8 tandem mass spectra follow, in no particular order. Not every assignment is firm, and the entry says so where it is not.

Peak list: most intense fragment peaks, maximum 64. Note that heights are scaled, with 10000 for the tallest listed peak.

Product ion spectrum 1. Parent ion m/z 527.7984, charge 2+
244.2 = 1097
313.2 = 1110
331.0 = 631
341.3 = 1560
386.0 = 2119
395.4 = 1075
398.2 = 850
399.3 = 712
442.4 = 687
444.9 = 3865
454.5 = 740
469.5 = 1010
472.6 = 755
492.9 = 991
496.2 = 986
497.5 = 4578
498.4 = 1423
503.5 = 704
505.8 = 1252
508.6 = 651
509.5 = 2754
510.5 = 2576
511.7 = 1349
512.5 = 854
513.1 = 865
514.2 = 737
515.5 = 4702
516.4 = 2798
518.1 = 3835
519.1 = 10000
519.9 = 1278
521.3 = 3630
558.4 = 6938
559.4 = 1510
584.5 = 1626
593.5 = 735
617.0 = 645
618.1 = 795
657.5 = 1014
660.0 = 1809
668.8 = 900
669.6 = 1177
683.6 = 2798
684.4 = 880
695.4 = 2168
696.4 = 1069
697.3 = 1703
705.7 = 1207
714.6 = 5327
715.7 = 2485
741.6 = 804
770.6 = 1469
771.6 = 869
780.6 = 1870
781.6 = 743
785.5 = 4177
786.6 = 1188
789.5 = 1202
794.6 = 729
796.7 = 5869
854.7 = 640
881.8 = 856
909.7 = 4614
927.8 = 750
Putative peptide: VGIAGVPADQK (prob. 99%)
Calculated monoisotopic mass: 1053.5819 Da
Matched intensity: 36%
Bonds covered: 5 of 10
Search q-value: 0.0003
Precursor neutral mass: 1053.582 Da
Peak labels:
244.2 = 1097 = unknown
313.2 = 1110 = unknown
331.0 = 631 = unknown
341.3 = 1560 = b4+
386.0 = 2119 = unknown
395.4 = 1075 = unknown
398.2 = 850 = b5+
399.3 = 712 = unknown
442.4 = 687 = unknown
444.9 = 3865 = unknown
454.5 = 740 = unknown
469.5 = 1010 = unknown
472.6 = 755 = unknown
492.9 = 991 = unknown
496.2 = 986 = unknown
497.5 = 4578 = b6+
498.4 = 1423 = b6+ iso1
503.5 = 704 = unknown
505.8 = 1252 = unknown
508.6 = 651 = unknown
509.5 = 2754 = unknown
510.5 = 2576 = unknown
511.7 = 1349 = unknown
512.5 = 854 = unknown
513.1 = 865 = unknown
514.2 = 737 = unknown
515.5 = 4702 = unknown
516.4 = 2798 = unknown
518.1 = 3835 = unknown
519.1 = 10000 = parent-H2O++
519.9 = 1278 = unknown
521.3 = 3630 = unknown
558.4 = 6938 = y5+
559.4 = 1510 = y5+ iso1
584.5 = 1626 = unknown
593.5 = 735 = unknown
617.0 = 645 = unknown
618.1 = 795 = unknown
657.5 = 1014 = y6+
660.0 = 1809 = unknown
668.8 = 900 = unknown
669.6 = 1177 = unknown
683.6 = 2798 = unknown
684.4 = 880 = unknown
695.4 = 2168 = unknown
696.4 = 1069 = unknown
697.3 = 1703 = unknown
705.7 = 1207 = unknown
714.6 = 5327 = y7+
715.7 = 2485 = y7+ iso1
741.6 = 804 = unknown
770.6 = 1469 = unknown
771.6 = 869 = unknown
780.6 = 1870 = b9+
781.6 = 743 = b9+ iso1
785.5 = 4177 = y8+
786.6 = 1188 = y8+ iso1
789.5 = 1202 = unknown
794.6 = 729 = unknown
796.7 = 5869 = unknown
854.7 = 640 = unknown
881.8 = 856 = unknown
909.7 = 4614 = unknown
927.8 = 750 = unknown

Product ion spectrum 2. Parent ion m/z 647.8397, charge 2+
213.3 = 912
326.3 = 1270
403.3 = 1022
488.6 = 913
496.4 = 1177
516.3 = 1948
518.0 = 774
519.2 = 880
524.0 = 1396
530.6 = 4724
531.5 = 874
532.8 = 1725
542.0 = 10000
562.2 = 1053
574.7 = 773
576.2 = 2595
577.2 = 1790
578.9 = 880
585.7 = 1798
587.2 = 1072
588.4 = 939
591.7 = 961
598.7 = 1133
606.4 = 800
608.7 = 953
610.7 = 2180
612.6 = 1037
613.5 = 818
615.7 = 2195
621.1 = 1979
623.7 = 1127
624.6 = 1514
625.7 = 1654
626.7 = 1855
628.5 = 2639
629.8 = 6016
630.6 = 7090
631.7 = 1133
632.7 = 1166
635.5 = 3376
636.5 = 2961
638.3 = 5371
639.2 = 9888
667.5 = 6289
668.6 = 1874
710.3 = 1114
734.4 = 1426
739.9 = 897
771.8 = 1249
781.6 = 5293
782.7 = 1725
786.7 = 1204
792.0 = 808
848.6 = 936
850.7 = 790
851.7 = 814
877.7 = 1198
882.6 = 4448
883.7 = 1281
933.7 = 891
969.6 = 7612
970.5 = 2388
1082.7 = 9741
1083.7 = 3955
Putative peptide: LVLSTNPFM(+15.99)EK (prob. 99%)
Calculated monoisotopic mass: 1293.6639 Da
Matched intensity: 46%
Bonds covered: 6 of 10
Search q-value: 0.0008
Precursor neutral mass: 1293.665 Da
Peak labels:
213.3 = 912 = b2+
326.3 = 1270 = unknown
403.3 = 1022 = unknown
488.6 = 913 = unknown
496.4 = 1177 = b5-H2O+
516.3 = 1948 = unknown
518.0 = 774 = unknown
519.2 = 880 = unknown
524.0 = 1396 = unknown
530.6 = 4724 = unknown
531.5 = 874 = unknown
532.8 = 1725 = unknown
542.0 = 10000 = y9++
562.2 = 1053 = unknown
574.7 = 773 = unknown
576.2 = 2595 = unknown
577.2 = 1790 = unknown
578.9 = 880 = unknown
585.7 = 1798 = unknown
587.2 = 1072 = unknown
588.4 = 939 = unknown
591.7 = 961 = y10++
598.7 = 1133 = unknown
606.4 = 800 = unknown
608.7 = 953 = unknown
610.7 = 2180 = unknown
612.6 = 1037 = unknown
613.5 = 818 = unknown
615.7 = 2195 = unknown
621.1 = 1979 = unknown
623.7 = 1127 = unknown
624.6 = 1514 = unknown
625.7 = 1654 = unknown
626.7 = 1855 = unknown
628.5 = 2639 = b6+
629.8 = 6016 = unknown
630.6 = 7090 = unknown
631.7 = 1133 = unknown
632.7 = 1166 = unknown
635.5 = 3376 = unknown
636.5 = 2961 = unknown
638.3 = 5371 = unknown
639.2 = 9888 = parent-H2O++
667.5 = 6289 = y5+
668.6 = 1874 = y5+ iso1
710.3 = 1114 = unknown
734.4 = 1426 = unknown
739.9 = 897 = unknown
771.8 = 1249 = unknown
781.6 = 5293 = y6+
782.7 = 1725 = y6+ iso1
786.7 = 1204 = unknown
792.0 = 808 = unknown
848.6 = 936 = unknown
850.7 = 790 = unknown
851.7 = 814 = unknown
877.7 = 1198 = unknown
882.6 = 4448 = y7+
883.7 = 1281 = y7+ iso1
933.7 = 891 = unknown
969.6 = 7612 = y8+
970.5 = 2388 = y8+ iso1
1082.7 = 9741 = y9+
1083.7 = 3955 = y9+ iso1

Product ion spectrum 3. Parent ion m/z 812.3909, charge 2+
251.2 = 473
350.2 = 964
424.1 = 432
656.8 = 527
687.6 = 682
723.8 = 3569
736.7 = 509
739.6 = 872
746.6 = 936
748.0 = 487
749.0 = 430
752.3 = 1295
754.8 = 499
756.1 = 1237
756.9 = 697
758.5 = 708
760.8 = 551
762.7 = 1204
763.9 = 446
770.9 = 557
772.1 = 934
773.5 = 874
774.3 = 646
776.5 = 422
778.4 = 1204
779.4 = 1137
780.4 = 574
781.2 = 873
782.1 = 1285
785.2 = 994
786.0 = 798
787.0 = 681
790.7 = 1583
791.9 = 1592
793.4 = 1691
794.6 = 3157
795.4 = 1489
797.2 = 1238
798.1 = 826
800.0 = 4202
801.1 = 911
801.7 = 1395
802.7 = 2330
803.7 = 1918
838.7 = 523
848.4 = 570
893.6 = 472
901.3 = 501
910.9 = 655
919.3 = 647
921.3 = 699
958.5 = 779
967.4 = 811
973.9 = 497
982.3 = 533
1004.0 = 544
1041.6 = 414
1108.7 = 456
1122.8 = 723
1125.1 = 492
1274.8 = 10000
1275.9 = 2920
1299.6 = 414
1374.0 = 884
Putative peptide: (+42.01)-AHVPDTQGQEISGSR (prob. 90%)
Calculated monoisotopic mass: 1622.7649 Da
Matched intensity: 27%
Bonds covered: 4 of 14
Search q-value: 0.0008
Precursor neutral mass: 1622.767 Da
Peak labels:
251.2 = 473 = b2+
350.2 = 964 = b3+
424.1 = 432 = unknown
656.8 = 527 = unknown
687.6 = 682 = y13++
723.8 = 3569 = unknown
736.7 = 509 = unknown
739.6 = 872 = unknown
746.6 = 936 = unknown
748.0 = 487 = unknown
749.0 = 430 = unknown
752.3 = 1295 = unknown
754.8 = 499 = unknown
756.1 = 1237 = y14++
756.9 = 697 = unknown
758.5 = 708 = y7-H2O+
760.8 = 551 = unknown
762.7 = 1204 = unknown
763.9 = 446 = unknown
770.9 = 557 = unknown
772.1 = 934 = unknown
773.5 = 874 = b7-H2O+
774.3 = 646 = unknown
776.5 = 422 = y7+
778.4 = 1204 = unknown
779.4 = 1137 = unknown
780.4 = 574 = unknown
781.2 = 873 = unknown
782.1 = 1285 = unknown
785.2 = 994 = unknown
786.0 = 798 = unknown
787.0 = 681 = unknown
790.7 = 1583 = unknown
791.9 = 1592 = unknown
793.4 = 1691 = unknown
794.6 = 3157 = unknown
795.4 = 1489 = unknown
797.2 = 1238 = unknown
798.1 = 826 = unknown
800.0 = 4202 = unknown
801.1 = 911 = unknown
801.7 = 1395 = unknown
802.7 = 2330 = unknown
803.7 = 1918 = unknown
838.7 = 523 = unknown
848.4 = 570 = unknown
893.6 = 472 = unknown
901.3 = 501 = unknown
910.9 = 655 = unknown
919.3 = 647 = unknown
921.3 = 699 = unknown
958.5 = 779 = b9-H2O+
967.4 = 811 = unknown
973.9 = 497 = unknown
982.3 = 533 = unknown
1004.0 = 544 = unknown
1041.6 = 414 = unknown
1108.7 = 456 = unknown
1122.8 = 723 = unknown
1125.1 = 492 = unknown
1274.8 = 10000 = y12+
1275.9 = 2920 = y12+ iso1
1299.6 = 414 = unknown
1374.0 = 884 = y13+

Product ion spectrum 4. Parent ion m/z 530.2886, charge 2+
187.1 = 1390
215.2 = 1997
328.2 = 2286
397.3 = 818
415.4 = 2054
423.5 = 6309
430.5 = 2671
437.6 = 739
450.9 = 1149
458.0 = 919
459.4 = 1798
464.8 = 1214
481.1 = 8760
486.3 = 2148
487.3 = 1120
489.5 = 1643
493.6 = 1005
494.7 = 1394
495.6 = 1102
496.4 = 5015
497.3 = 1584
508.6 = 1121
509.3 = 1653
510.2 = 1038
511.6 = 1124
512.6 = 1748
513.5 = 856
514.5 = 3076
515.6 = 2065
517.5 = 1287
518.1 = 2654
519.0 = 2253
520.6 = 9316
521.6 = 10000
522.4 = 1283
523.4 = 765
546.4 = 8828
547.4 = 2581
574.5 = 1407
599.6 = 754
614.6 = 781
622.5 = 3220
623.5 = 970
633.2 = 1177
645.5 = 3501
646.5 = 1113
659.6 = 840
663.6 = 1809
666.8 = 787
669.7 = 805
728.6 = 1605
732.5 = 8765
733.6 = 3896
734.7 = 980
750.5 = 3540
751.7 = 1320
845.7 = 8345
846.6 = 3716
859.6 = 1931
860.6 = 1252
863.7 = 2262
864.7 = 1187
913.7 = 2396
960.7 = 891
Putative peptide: DVLSVGQDVK (prob. 99%)
Calculated monoisotopic mass: 1058.5608 Da
Matched intensity: 49%
Bonds covered: 6 of 9
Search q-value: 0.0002
Precursor neutral mass: 1058.563 Da
Peak labels:
187.1 = 1390 = unknown
215.2 = 1997 = b2+
328.2 = 2286 = b3+
397.3 = 818 = b4-H2O+
415.4 = 2054 = b4+
423.5 = 6309 = y8++
430.5 = 2671 = unknown
437.6 = 739 = unknown
450.9 = 1149 = unknown
458.0 = 919 = unknown
459.4 = 1798 = unknown
464.8 = 1214 = unknown
481.1 = 8760 = unknown
486.3 = 2148 = unknown
487.3 = 1120 = unknown
489.5 = 1643 = y4+
493.6 = 1005 = unknown
494.7 = 1394 = unknown
495.6 = 1102 = unknown
496.4 = 5015 = b5-H2O+
497.3 = 1584 = b5-H2O+ iso1
508.6 = 1121 = unknown
509.3 = 1653 = unknown
510.2 = 1038 = unknown
511.6 = 1124 = unknown
512.6 = 1748 = unknown
513.5 = 856 = unknown
514.5 = 3076 = b5+
515.6 = 2065 = unknown
517.5 = 1287 = unknown
518.1 = 2654 = unknown
519.0 = 2253 = unknown
520.6 = 9316 = unknown
521.6 = 10000 = parent-H2O++
522.4 = 1283 = unknown
523.4 = 765 = unknown
546.4 = 8828 = y5+
547.4 = 2581 = y5+ iso1
574.5 = 1407 = unknown
599.6 = 754 = unknown
614.6 = 781 = unknown
622.5 = 3220 = unknown
623.5 = 970 = unknown
633.2 = 1177 = unknown
645.5 = 3501 = y6+
646.5 = 1113 = y6+ iso1
659.6 = 840 = unknown
663.6 = 1809 = unknown
666.8 = 787 = unknown
669.7 = 805 = unknown
728.6 = 1605 = unknown
732.5 = 8765 = y7+
733.6 = 3896 = y7+ iso1
734.7 = 980 = unknown
750.5 = 3540 = unknown
751.7 = 1320 = unknown
845.7 = 8345 = y8+
846.6 = 3716 = y8+ iso1
859.6 = 1931 = unknown
860.6 = 1252 = unknown
863.7 = 2262 = unknown
864.7 = 1187 = unknown
913.7 = 2396 = b9+
960.7 = 891 = unknown

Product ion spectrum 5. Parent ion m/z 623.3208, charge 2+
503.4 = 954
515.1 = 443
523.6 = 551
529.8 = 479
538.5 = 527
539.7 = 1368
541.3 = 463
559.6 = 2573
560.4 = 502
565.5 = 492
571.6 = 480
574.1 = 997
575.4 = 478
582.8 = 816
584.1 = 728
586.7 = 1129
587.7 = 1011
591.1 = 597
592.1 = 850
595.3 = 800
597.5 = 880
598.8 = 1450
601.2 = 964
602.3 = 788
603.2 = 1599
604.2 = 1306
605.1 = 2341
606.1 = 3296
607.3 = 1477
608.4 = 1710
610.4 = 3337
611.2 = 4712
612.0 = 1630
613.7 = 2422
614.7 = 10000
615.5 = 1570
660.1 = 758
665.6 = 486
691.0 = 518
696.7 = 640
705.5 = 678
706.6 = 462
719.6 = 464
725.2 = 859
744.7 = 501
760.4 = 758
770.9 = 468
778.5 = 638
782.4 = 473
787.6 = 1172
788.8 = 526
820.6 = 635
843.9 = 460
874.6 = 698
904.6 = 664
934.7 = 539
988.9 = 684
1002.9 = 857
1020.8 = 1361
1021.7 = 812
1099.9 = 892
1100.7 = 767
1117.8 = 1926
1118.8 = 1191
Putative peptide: KPSLDSDQVEK (prob. 95%)
Calculated monoisotopic mass: 1244.6248 Da
Matched intensity: 28%
Bonds covered: 5 of 10
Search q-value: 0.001
Precursor neutral mass: 1244.627 Da
Peak labels:
503.4 = 954 = y4+
515.1 = 443 = unknown
523.6 = 551 = b5-H2O+
529.8 = 479 = unknown
538.5 = 527 = unknown
539.7 = 1368 = unknown
541.3 = 463 = unknown
559.6 = 2573 = y10++
560.4 = 502 = unknown
565.5 = 492 = unknown
571.6 = 480 = unknown
574.1 = 997 = unknown
575.4 = 478 = unknown
582.8 = 816 = unknown
584.1 = 728 = unknown
586.7 = 1129 = unknown
587.7 = 1011 = unknown
591.1 = 597 = unknown
592.1 = 850 = unknown
595.3 = 800 = unknown
597.5 = 880 = unknown
598.8 = 1450 = unknown
601.2 = 964 = unknown
602.3 = 788 = unknown
603.2 = 1599 = unknown
604.2 = 1306 = unknown
605.1 = 2341 = unknown
606.1 = 3296 = unknown
607.3 = 1477 = unknown
608.4 = 1710 = unknown
610.4 = 3337 = unknown
611.2 = 4712 = unknown
612.0 = 1630 = unknown
613.7 = 2422 = unknown
614.7 = 10000 = parent-H2O++
615.5 = 1570 = unknown
660.1 = 758 = unknown
665.6 = 486 = unknown
691.0 = 518 = unknown
696.7 = 640 = unknown
705.5 = 678 = y6+
706.6 = 462 = unknown
719.6 = 464 = unknown
725.2 = 859 = unknown
744.7 = 501 = unknown
760.4 = 758 = unknown
770.9 = 468 = unknown
778.5 = 638 = unknown
782.4 = 473 = unknown
787.6 = 1172 = unknown
788.8 = 526 = unknown
820.6 = 635 = y7+
843.9 = 460 = unknown
874.6 = 698 = unknown
904.6 = 664 = unknown
934.7 = 539 = unknown
988.9 = 684 = unknown
1002.9 = 857 = unknown
1020.8 = 1361 = y9+
1021.7 = 812 = y9+ iso1
1099.9 = 892 = unknown
1100.7 = 767 = y10-NH3+
1117.8 = 1926 = y10+
1118.8 = 1191 = y10+ iso1

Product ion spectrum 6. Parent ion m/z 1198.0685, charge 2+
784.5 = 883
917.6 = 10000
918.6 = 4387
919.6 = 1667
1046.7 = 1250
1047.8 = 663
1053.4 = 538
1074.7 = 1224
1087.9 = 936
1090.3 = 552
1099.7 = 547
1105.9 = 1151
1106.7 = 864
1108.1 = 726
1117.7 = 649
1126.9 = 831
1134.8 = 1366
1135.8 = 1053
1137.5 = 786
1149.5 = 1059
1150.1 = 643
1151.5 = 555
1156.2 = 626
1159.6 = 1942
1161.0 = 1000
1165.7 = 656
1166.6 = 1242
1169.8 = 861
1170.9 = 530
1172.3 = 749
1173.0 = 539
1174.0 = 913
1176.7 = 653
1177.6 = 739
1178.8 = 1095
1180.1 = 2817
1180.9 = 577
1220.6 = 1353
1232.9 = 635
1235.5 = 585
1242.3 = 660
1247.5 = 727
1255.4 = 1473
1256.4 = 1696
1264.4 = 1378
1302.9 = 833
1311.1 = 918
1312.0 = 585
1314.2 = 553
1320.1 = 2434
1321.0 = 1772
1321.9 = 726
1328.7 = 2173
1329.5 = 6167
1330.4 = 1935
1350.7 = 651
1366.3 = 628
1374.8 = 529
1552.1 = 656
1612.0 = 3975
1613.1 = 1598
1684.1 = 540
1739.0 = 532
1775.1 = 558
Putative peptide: AAQGGGEAAAPPANPAANEGAGFEAAK (prob. 60%)
Precursor neutral mass: 2394.122 Da
Peak labels:
784.5 = 883 = b10+
917.6 = 10000 = unknown
918.6 = 4387 = unknown
919.6 = 1667 = unknown
1046.7 = 1250 = unknown
1047.8 = 663 = unknown
1053.4 = 538 = unknown
1074.7 = 1224 = unknown
1087.9 = 936 = unknown
1090.3 = 552 = unknown
1099.7 = 547 = unknown
1105.9 = 1151 = unknown
1106.7 = 864 = unknown
1108.1 = 726 = unknown
1117.7 = 649 = unknown
1126.9 = 831 = y25++
1134.8 = 1366 = unknown
1135.8 = 1053 = unknown
1137.5 = 786 = unknown
1149.5 = 1059 = unknown
1150.1 = 643 = unknown
1151.5 = 555 = unknown
1156.2 = 626 = unknown
1159.6 = 1942 = unknown
1161.0 = 1000 = unknown
1165.7 = 656 = unknown
1166.6 = 1242 = unknown
1169.8 = 861 = unknown
1170.9 = 530 = unknown
1172.3 = 749 = unknown
1173.0 = 539 = unknown
1174.0 = 913 = unknown
1176.7 = 653 = unknown
1177.6 = 739 = unknown
1178.8 = 1095 = unknown
1180.1 = 2817 = unknown
1180.9 = 577 = unknown
1220.6 = 1353 = unknown
1232.9 = 635 = unknown
1235.5 = 585 = unknown
1242.3 = 660 = unknown
1247.5 = 727 = unknown
1255.4 = 1473 = unknown
1256.4 = 1696 = unknown
1264.4 = 1378 = unknown
1302.9 = 833 = unknown
1311.1 = 918 = unknown
1312.0 = 585 = unknown
1314.2 = 553 = unknown
1320.1 = 2434 = unknown
1321.0 = 1772 = unknown
1321.9 = 726 = unknown
1328.7 = 2173 = y14-H2O+
1329.5 = 6167 = y14-NH3+
1330.4 = 1935 = y14-NH3+ iso1
1350.7 = 651 = unknown
1366.3 = 628 = unknown
1374.8 = 529 = unknown
1552.1 = 656 = unknown
1612.0 = 3975 = y17+
1613.1 = 1598 = y17+ iso1
1684.1 = 540 = unknown
1739.0 = 532 = unknown
1775.1 = 558 = unknown

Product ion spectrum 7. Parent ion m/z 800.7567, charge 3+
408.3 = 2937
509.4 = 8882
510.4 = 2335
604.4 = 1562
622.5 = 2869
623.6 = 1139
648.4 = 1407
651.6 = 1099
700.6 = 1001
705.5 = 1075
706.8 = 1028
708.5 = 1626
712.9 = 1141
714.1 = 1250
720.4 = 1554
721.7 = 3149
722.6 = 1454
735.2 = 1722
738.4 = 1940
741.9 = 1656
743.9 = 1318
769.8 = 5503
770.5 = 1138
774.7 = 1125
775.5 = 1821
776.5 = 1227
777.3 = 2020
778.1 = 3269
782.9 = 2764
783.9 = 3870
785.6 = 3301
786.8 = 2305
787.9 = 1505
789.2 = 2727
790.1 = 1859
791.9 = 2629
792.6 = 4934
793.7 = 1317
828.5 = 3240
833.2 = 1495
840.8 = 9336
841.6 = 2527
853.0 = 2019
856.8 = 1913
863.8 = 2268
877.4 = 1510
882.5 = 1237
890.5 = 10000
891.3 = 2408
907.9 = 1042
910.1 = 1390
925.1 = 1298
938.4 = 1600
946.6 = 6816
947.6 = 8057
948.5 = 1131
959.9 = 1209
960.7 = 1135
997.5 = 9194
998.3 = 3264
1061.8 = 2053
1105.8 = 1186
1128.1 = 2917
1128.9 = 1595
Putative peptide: DGHAVVVGGGYIGLELAAVLTM(+15.99)NK (prob. 90%)
Calculated monoisotopic mass: 2399.2519 Da
Matched intensity: 45%
Bonds covered: 7 of 23
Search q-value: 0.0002
Precursor neutral mass: 2399.248 Da
Peak labels:
408.3 = 2937 = y3+
509.4 = 8882 = y4+
510.4 = 2335 = y4+ iso1
604.4 = 1562 = unknown
622.5 = 2869 = y5+
623.6 = 1139 = y5+ iso1
648.4 = 1407 = b14++
651.6 = 1099 = unknown
700.6 = 1001 = unknown
705.5 = 1075 = unknown
706.8 = 1028 = unknown
708.5 = 1626 = unknown
712.9 = 1141 = unknown
714.1 = 1250 = unknown
720.4 = 1554 = unknown
721.7 = 3149 = y6+
722.6 = 1454 = y6+ iso1
735.2 = 1722 = unknown
738.4 = 1940 = unknown
741.9 = 1656 = unknown
743.9 = 1318 = unknown
769.8 = 5503 = b16++
770.5 = 1138 = unknown
774.7 = 1125 = y7-H2O+ or b9-H2O+
775.5 = 1821 = unknown
776.5 = 1227 = unknown
777.3 = 2020 = unknown
778.1 = 3269 = unknown
782.9 = 2764 = unknown
783.9 = 3870 = unknown
785.6 = 3301 = unknown
786.8 = 2305 = unknown
787.9 = 1505 = unknown
789.2 = 2727 = unknown
790.1 = 1859 = unknown
791.9 = 2629 = unknown
792.6 = 4934 = y7+
793.7 = 1317 = y7+ iso1
828.5 = 3240 = unknown
833.2 = 1495 = unknown
840.8 = 9336 = b18++
841.6 = 2527 = unknown
853.0 = 2019 = unknown
856.8 = 1913 = unknown
863.8 = 2268 = y8+
877.4 = 1510 = unknown
882.5 = 1237 = unknown
890.5 = 10000 = b19++
891.3 = 2408 = unknown
907.9 = 1042 = unknown
910.1 = 1390 = unknown
925.1 = 1298 = unknown
938.4 = 1600 = unknown
946.6 = 6816 = b20++
947.6 = 8057 = unknown
948.5 = 1131 = unknown
959.9 = 1209 = unknown
960.7 = 1135 = unknown
997.5 = 9194 = b21++
998.3 = 3264 = unknown
1061.8 = 2053 = unknown
1105.8 = 1186 = y10+
1128.1 = 2917 = unknown
1128.9 = 1595 = unknown

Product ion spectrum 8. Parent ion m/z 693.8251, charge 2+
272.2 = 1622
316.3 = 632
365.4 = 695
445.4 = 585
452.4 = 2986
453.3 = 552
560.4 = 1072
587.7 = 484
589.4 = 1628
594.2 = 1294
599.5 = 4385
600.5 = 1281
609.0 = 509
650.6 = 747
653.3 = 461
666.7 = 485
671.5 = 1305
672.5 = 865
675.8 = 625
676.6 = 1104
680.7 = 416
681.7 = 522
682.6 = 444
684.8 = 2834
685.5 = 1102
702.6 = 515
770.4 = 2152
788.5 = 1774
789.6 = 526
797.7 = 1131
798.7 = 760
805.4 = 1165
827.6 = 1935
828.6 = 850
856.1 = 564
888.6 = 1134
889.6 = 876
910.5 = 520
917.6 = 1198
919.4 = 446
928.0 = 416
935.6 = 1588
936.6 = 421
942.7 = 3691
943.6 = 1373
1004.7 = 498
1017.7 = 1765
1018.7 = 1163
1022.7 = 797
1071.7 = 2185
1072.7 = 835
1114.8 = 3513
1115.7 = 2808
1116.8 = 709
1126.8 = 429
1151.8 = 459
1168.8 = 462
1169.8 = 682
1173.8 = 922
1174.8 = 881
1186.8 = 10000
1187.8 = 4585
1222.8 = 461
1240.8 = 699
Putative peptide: SLDEDEVFSFAK (prob. 99%)
Calculated monoisotopic mass: 1385.6351 Da
Matched intensity: 61%
Bonds covered: 9 of 11
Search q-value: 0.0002
Precursor neutral mass: 1385.636 Da
Peak labels:
272.2 = 1622 = unknown
316.3 = 632 = b3+
365.4 = 695 = y3+
445.4 = 585 = b4+
452.4 = 2986 = y4+
453.3 = 552 = y4+ iso1
560.4 = 1072 = b5+
587.7 = 484 = unknown
589.4 = 1628 = unknown
594.2 = 1294 = y10++
599.5 = 4385 = y5+
600.5 = 1281 = y5+ iso1
609.0 = 509 = unknown
650.6 = 747 = y11++
653.3 = 461 = unknown
666.7 = 485 = unknown
671.5 = 1305 = b6-H2O+
672.5 = 865 = unknown
675.8 = 625 = unknown
676.6 = 1104 = unknown
680.7 = 416 = y6-H2O+
681.7 = 522 = unknown
682.6 = 444 = unknown
684.8 = 2834 = unknown
685.5 = 1102 = unknown
702.6 = 515 = unknown
770.4 = 2152 = b7-H2O+
788.5 = 1774 = b7+
789.6 = 526 = b7+ iso1
797.7 = 1131 = unknown
798.7 = 760 = unknown
805.4 = 1165 = unknown
827.6 = 1935 = y7+
828.6 = 850 = y7+ iso1
856.1 = 564 = unknown
888.6 = 1134 = unknown
889.6 = 876 = unknown
910.5 = 520 = unknown
917.6 = 1198 = b8-H2O+
919.4 = 446 = unknown
928.0 = 416 = unknown
935.6 = 1588 = b8+
936.6 = 421 = b8+ iso1
942.7 = 3691 = y8+
943.6 = 1373 = y8+ iso1
1004.7 = 498 = b9-H2O+
1017.7 = 1765 = unknown
1018.7 = 1163 = unknown
1022.7 = 797 = b9+
1071.7 = 2185 = y9+
1072.7 = 835 = y9+ iso1
1114.8 = 3513 = unknown
1115.7 = 2808 = unknown
1116.8 = 709 = unknown
1126.8 = 429 = unknown
1151.8 = 459 = b10-H2O+
1168.8 = 462 = y10-H2O+
1169.8 = 682 = unknown
1173.8 = 922 = unknown
1174.8 = 881 = unknown
1186.8 = 10000 = y10+
1187.8 = 4585 = y10+ iso1
1222.8 = 461 = b11-H2O+
1240.8 = 699 = b11+

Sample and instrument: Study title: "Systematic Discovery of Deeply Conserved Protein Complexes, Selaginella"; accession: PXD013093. The sample analysed here came from Selaginella moellendorffii. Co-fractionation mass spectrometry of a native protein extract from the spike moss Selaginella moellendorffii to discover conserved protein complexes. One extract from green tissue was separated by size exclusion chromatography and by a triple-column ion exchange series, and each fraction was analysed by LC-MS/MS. Enzyme used for proteolysis: trypsin. Which instrument? Orbitrap Fusion Lumos. Fragment tolerance: 0.5 m/z.